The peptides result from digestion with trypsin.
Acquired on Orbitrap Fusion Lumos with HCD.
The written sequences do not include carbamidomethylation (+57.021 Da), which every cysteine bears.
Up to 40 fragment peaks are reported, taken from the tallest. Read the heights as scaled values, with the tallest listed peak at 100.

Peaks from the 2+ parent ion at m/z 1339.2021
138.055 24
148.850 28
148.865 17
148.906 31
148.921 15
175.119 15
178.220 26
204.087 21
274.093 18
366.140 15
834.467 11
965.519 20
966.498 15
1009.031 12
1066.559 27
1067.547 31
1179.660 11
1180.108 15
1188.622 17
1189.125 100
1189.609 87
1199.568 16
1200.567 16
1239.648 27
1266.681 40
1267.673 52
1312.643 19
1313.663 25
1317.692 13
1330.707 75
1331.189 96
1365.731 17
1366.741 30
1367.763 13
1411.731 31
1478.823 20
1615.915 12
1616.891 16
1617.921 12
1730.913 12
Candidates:
* LSTPTYGDLNHLVSLTMSGITTSLR, probable
Modifications: none
Elemental formula: C116H193N31O39S
Explained intensity: 33%
Backbone bonds with an ion: 10 of 24
Measured neutral mass: 2676.390 Da
Order not shown by the fragments: L1-T3, P4-N10, S18-L24
Peak labels:
  1330.707 p-NH3^2
  1266.681 y12
  1411.731 b13
  1066.559 y10
  1478.823 y14
  965.519 y9
  1312.643 b12
  1188.622 y22^2
  1365.731 y13
  1200.567 b11 isotope
  1199.568 b11
  1180.108 y22-NH3^2
  175.119 y1
  1615.915 y15
  1179.660 y11
  834.467 y8